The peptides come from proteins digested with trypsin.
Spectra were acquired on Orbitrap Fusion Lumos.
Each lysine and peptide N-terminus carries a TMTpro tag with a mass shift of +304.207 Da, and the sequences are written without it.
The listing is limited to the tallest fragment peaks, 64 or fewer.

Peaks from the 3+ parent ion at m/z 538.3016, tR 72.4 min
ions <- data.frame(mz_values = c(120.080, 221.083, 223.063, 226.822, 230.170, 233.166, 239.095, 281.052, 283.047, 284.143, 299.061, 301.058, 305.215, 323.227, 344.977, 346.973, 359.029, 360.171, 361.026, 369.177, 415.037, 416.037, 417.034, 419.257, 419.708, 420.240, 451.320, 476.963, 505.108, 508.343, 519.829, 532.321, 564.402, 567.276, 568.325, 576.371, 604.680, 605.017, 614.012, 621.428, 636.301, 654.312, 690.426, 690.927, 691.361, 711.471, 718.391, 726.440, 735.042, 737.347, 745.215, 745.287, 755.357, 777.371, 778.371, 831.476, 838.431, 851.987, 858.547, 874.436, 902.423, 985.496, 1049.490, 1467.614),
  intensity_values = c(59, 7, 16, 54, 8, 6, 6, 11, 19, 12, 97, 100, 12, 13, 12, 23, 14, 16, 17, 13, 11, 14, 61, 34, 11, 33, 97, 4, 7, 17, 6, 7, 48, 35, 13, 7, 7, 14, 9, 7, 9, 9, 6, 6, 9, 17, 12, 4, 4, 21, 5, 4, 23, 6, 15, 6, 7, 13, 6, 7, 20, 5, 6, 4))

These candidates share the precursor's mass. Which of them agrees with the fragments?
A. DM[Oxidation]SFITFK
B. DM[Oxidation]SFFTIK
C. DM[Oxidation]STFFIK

Final answer: C, DM[Oxidation]STFFIK.

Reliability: 0.99
Assigned peaks: [(451.320, "y1"), (564.402, "y2"), (711.471, "y3"), (858.547, "y4"), (420.240, "b1"), (567.276, "b2"), (654.312, "b3"), (755.357, "b4"), (902.423, "b5"), (1049.490, "b6"), (636.301, "b3-H2O"), (691.361, "b4-CH4SO"), (737.347, "b4-H2O"), (838.431, "b5-CH4SO"), (985.496, "b6-CH4SO"), (120.080, "imm(F)"), (305.215, "tag ion")]